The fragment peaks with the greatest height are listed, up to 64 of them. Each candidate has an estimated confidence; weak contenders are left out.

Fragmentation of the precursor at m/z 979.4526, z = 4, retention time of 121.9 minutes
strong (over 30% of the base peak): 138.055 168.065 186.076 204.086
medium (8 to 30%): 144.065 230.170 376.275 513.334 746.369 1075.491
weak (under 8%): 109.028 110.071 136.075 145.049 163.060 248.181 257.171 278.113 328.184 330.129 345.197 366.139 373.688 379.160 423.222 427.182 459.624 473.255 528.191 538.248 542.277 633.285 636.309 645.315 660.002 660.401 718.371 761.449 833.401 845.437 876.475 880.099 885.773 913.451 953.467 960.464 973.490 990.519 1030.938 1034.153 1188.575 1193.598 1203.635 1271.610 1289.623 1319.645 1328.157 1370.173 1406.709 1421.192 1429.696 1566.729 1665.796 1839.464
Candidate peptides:
  (tmt)-DQC(cam)IVDDITYNVN(HexNAc3Hex4)DTFHK(tmt) selected as M+2 90%
Matched intensity: 89%
Backbone bonds with an ion: 17 of 17
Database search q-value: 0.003
Precursor neutral mass: 3913.781 Da (M+2 peak)
Peaks accounted for: 376.28: y1+; 513.33: y2+; 257.17: y2++; 660.40: y3+; 761.45: y4+; 876.48: y5+; 990.52: y6+; 1203.64: y8+; 345.20: b1+; 473.26: b2+; 633.29: b3+; 746.37: b4+; 845.44: b5+; 960.46: b6+; 1075.49: b7+; 1188.58: b8+; 1289.62: b9+; 1566.73: b11+; 1665.80: b12+; 973.49: y6-NH3+; 1271.61: b9-H2O+; 718.37: a4+; 138.06: ox HexNAc fragment; 144.07: ox HexNAc fragment; 168.07: ox HexNAc-2H2O; 186.08: ox HexNAc-H2O; 204.09: ox HexNAc; 366.14: ox HexHexNAc; 528.19: ox Hex2HexNAc; 885.77: Y0+++; 953.47: Y1+++; 1328.16: Y0++; 1429.70: Y1++; 278.11: YN internal; 328.18: IVD internal; 330.13: VDD internal; 379.16: TYN internal; 110.07: H immonium; 136.08: Y immonium; 230.17: whole tag

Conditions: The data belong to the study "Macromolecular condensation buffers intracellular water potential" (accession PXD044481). Origin (species): Mus musculus. Proteolytic enzyme: trypsin. Tandem mass spectra were obtained on Q Exactive by means of HCD fragmentation.